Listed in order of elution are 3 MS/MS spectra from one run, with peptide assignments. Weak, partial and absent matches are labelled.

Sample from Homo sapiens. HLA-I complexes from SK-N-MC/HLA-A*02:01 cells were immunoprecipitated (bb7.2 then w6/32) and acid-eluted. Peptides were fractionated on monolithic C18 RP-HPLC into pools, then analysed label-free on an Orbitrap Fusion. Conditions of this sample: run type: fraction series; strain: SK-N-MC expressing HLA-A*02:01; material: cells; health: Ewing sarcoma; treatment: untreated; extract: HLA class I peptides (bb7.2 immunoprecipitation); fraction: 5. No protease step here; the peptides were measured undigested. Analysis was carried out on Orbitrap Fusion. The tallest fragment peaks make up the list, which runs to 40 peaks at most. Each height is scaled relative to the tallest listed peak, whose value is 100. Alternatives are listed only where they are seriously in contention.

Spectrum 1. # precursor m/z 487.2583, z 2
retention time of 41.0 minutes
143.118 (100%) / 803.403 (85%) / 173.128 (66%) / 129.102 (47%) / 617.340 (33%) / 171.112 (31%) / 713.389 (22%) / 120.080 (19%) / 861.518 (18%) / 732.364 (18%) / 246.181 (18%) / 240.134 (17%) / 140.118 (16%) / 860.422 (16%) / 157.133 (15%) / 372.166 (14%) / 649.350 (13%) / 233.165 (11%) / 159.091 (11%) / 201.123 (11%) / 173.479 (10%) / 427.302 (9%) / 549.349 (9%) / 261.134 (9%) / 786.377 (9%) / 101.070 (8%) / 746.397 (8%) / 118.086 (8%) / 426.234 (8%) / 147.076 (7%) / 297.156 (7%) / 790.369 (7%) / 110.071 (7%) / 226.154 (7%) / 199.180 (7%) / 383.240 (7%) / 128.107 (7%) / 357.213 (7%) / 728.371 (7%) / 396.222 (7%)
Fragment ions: 118.086 y1, 246.181 y2, 617.340 y5, 732.364 y6, 803.403 y7, 171.112 b2, 357.213 y3-NH3, 786.377 y7-NH3, 143.118 a2, 372.166 int. WGQ, 101.070 Imm-Q, 159.091 Imm-W
Top hit: AVADWGQKV 95%
Elemental formula: C44H68N12O13
Intensity explained: 46%
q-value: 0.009
Protein match: Intraflagellar transport protein 122 homolog (IFT122, Q9HBG6)
Neutral mass: 972.502 Da

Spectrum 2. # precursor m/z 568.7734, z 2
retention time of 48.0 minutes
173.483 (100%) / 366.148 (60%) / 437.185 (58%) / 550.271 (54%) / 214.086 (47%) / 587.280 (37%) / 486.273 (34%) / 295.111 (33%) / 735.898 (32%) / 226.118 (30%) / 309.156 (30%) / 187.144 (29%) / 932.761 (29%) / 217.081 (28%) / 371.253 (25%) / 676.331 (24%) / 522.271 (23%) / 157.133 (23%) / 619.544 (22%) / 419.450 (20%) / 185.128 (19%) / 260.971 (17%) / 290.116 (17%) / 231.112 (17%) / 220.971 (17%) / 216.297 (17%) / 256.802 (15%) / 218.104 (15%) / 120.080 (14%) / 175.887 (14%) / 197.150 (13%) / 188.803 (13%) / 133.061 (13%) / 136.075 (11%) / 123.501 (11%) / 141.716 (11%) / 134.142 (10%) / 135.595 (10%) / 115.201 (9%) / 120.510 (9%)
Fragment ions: 133.061 y1, 587.280 y5, 295.111 b2, 366.148 b3, 437.185 b4, 550.271 b5, 231.112 b2-CH4SO, 486.273 b5-CH4SO, 522.271 a5, 290.116 int. M[+15.9949]AA, 120.080 Imm-F
Top hit: FM[+15.9949]AAIPQTQN 85%; alternatively anything else 15%
Elemental formula: C49H77N13O16S
Intensity explained: 36%
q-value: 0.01
Protein match: Polyadenylate-binding protein 1 (PABPC1, P11940)
Neutral mass: 1135.532 Da

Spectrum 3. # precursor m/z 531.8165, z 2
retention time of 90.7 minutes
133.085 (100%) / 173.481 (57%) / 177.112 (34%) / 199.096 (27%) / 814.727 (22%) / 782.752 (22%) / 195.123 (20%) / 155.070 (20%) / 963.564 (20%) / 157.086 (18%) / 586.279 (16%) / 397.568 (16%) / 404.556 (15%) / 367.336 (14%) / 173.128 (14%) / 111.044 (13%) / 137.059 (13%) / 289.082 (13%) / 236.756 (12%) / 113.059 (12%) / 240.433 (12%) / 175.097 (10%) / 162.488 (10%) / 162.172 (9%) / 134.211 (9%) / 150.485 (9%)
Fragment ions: no assignments
Top hit: unidentified
Neutral mass: 1061.618 Da